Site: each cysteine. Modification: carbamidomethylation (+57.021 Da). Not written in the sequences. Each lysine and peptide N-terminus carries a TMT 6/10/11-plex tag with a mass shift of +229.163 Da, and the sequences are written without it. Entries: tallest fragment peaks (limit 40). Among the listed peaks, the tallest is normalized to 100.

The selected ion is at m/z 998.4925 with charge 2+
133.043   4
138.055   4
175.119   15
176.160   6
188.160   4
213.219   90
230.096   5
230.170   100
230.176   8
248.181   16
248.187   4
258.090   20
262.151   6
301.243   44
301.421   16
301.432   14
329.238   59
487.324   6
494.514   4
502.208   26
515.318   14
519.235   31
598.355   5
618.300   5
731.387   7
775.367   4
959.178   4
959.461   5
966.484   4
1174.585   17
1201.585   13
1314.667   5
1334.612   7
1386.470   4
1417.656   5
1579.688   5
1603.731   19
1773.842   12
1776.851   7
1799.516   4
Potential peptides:
1. VWM[+15.9949]CGGSLEIVPCSR [99%]
Modified residues: oxidation on M3; Chemical formula: C82[13C]4H139N22[15N]O25S3; Calculated monoisotopic mass: 1994.9579 Da; Error: +6.3 ppm; Share of listed intensity explained: 63%; Bond coverage: 9 of 14; From protein: Polypeptide N-acetylgalactosaminyltransferase 16 (Galnt16, Q9JJ61); Position in protein: 328-342; Order not shown by the fragments: G5-E9, P12-C13
Labelled peaks:
133.043   4 <imm(C(cam))>
138.055   4 <n/a>
175.119   15 <y1>
176.160   6 <n/a>
188.160   4 <n/a>
213.219   90 <n/a>
230.096   5 <n/a>
230.170   100 <tag ion>
230.176   8 <n/a>
248.181   16 <n/a>
248.187   4 <n/a>
258.090   20 <n/a>
262.151   6 <y2>
301.243   44 <a1>
301.421   16 <n/a>
301.432   14 <n/a>
329.238   59 <b1>
487.324   6 <a2>
494.514   4 <n/a>
502.208   26 <y4-NH3>
515.318   14 <b2>
519.235   31 <y4>
598.355   5 <b3-CH4SO>
618.300   5 <y5>
731.387   7 <y6>
775.367   4 <n/a>
959.178   4 <n/a>
959.461   5 <b7-CH4SO>
966.484   4 <precursor-CH4SO++>
1174.585   17 <y11>
1201.585   13 <b9-CH4SO>
1314.667   5 <b10-CH4SO>
1334.612   7 <y12>
1386.470   4 <n/a>
1417.656   5 <y13-CH4SO>
1579.688   5 <n/a>
1603.731   19 <y14-CH4SO>
1773.842   12 <n/a>
1776.851   7 <n/a>
1799.516   4 <n/a>

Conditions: The sample was prepared from Mus musculus. Experimental condition: run type: fraction series; material: hippocampus; time: 12 months of age; extract: RIPA-insoluble fraction (8 M urea, 2% SDS); tmt mix: wild type and N40K transgenic; fraction: 28. Proteolysis was carried out with trypsin. Instrument and fragmentation method: Q Exactive HF, HCD.